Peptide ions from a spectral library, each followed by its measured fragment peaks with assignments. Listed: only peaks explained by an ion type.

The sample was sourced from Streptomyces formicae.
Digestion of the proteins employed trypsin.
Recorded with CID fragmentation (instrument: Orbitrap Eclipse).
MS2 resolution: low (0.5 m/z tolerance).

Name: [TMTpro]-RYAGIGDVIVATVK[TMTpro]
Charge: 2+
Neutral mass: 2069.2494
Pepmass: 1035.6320
                m/z  relative abundance                 ion
-----------------------------------------------------------
             451.34                  86                  y1
             461.34                  14                  b1
             550.37                  36                  y2
             625.60                   8               b9 2+
             651.44                  55                  y3
             674.85                   9              b10 2+
             710.47                  22              b11 2+
             722.43                  60                  y4
             760.94                   8              b12 2+
             821.55                  53                  y5
             865.43                  11                  b5
             922.51                  15                  b6
             934.60                  34                  y6
            1015.75                  13              y7-H2O
            1019.48                  12              b7-H2O
            1020.51                  22              b7-NH3
            1026.63                  20    precursor-H2O 2+
            1136.72                  27                  b8
            1205.69                  12                  y9
            1221.74                  10                  a9
            1249.67                  60                  b9
            1348.82                  81                 b10
            1349.71                  18         b10 isotope
            1391.83                   9                 a11
            1419.86                  61                 b11
            1420.85                  15         b11 isotope
            1502.92                   9             b12-H2O
            1520.89                  34                 b12
            1521.85                  10         b12 isotope
            1591.92                  21      y13-H2O or a13
            1609.92                  11                 y13
            1619.98                 100                 b13
            1620.95                  24         b13 isotope
Posterior probability: 99%

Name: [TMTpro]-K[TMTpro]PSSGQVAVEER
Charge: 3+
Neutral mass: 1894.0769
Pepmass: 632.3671
                m/z  relative abundance                 ion
-----------------------------------------------------------
             304.12                   5                  y2
             369.26                   8               b1 2+
             597.38                 100               b6 2+
             646.86                   2               b7 2+
             682.33                   4               b8 2+
             732.01                   4               b9 2+
             737.43                   3                  b1
             796.46                  10              b10 2+
             860.94                   4              b11 2+
             870.44                  41              y8-NH3
            1158.52                   9                 y11
            1159.45                   6         y11 isotope
Posterior probability: 99%

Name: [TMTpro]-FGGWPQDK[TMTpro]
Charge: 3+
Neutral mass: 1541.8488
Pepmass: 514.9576
                m/z  relative abundance                 ion
-----------------------------------------------------------
             376.72                   3               b4 2+
             396.25                 100               y4 2+
             425.21                   3               b5 2+
             451.35                   7                  y1
             566.36                  12            y2 or b3
             694.39                   6                  y3
             752.45                  54                  b4
             753.39                  17          b4 isotope
             791.45                   3                  y4
Posterior probability: 98%

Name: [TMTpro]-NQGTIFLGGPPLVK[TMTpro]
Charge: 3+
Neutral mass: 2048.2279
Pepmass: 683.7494
                m/z  relative abundance                 ion
-----------------------------------------------------------
             380.72                   3               y4 2+
             429.29                 100               y5 2+
             451.34                  46                  y1
             452.32                   6          y1 isotope
             457.76                  14               y6 2+
             483.43                  18               b6 2+
             486.23                  10               y7 2+
             539.95                  20               b7 2+
             542.86                   5               y8 2+
             550.40                  17                  y2
             568.35                  17               b8 2+
             596.81                  24               b9 2+
             616.38                   4               y9 2+
             705.46                   5                  b4
             750.39                   5              b12 2+
             760.55                  10                  y4
             761.52                   3          y4 isotope
             799.95                  38              b13 2+
             818.40                   8                  b5
             857.58                  25                  y5
             858.48                   5          y5 isotope
             914.55                   7                  y6
             965.53                   7                  b6
             971.64                  14                  y7
             972.66                   5          y7 isotope
            1078.60                   9                  b7
            1079.64                   4          b7 isotope
            1135.60                  11                  b8
            1136.60                   4          b8 isotope
            1192.68                  44                  b9
            1193.64                  23          b9 isotope
Posterior probability: 99%

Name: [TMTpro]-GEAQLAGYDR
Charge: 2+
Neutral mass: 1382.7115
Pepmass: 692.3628
                m/z  relative abundance                 ion
-----------------------------------------------------------
             362.20                   7                  b1
             491.29                  25                  b2
             510.29                   9                  y4
             562.18                   9                  b3
             683.27                  59    precursor-H2O 2+
             803.44                  24                  b5
             822.34                  10                  y7
             874.46                  45                  b6
             893.44                  34                  y8
            1094.48                  16                  b8
            1209.61                 100                  b9
            1210.61                  20          b9 isotope
Posterior probability: 99%